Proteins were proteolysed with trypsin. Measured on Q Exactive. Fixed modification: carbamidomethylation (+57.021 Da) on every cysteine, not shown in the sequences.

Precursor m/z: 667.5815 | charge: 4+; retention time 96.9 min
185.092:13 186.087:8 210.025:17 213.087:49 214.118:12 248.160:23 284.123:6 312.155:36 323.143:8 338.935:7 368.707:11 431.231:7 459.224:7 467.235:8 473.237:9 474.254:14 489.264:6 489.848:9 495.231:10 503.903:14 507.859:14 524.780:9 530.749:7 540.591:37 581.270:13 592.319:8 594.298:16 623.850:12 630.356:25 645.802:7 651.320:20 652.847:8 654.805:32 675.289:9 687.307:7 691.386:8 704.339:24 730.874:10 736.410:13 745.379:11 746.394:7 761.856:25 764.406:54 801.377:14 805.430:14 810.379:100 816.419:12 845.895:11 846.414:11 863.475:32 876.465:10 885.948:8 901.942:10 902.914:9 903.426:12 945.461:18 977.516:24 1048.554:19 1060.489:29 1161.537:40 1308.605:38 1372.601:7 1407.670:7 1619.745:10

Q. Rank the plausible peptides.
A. TAANHVGLVNAPDVFTDEADRPETK
Match probability: 99%
Also possible: nothing close

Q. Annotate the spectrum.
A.
185.09 internal PD-CO
186.09 internal AN
213.09 internal PD
214.12 internal VN
248.16 y(2)
284.12 internal APD
312.16 internal PDV
323.14 internal ANH
459.22 internal PDVF
467.24 a(5)
473.24 y(8) 2+
474.25 y(4)
489.26 b(10) 2+
495.23 b(5)
524.78 b(11) 2+
530.75 y(9) 2+
540.59 y(14) 3+
581.27 y(10) 2+
594.30 b(6)
630.36 y(5)
645.80 y(11)-H2O 2+
651.32 b(7)
654.81 y(11) 2+
704.34 y(12) 2+
736.41 a(8)
745.38 y(6)
746.39 b(8)-H2O
761.86 y(13) 2+
764.41 b(8)
801.38 y(14)-H2O 2+
810.38 y(14) 2+
816.42 y(7)
845.90 y(15) 2+
863.48 b(9)
902.91 y(16) 2+
945.46 y(8)
977.52 b(10)
1048.55 b(11)
1060.49 y(9)
1161.54 y(10)
1308.61 y(11)
1407.67 y(12)
1619.75 y(14)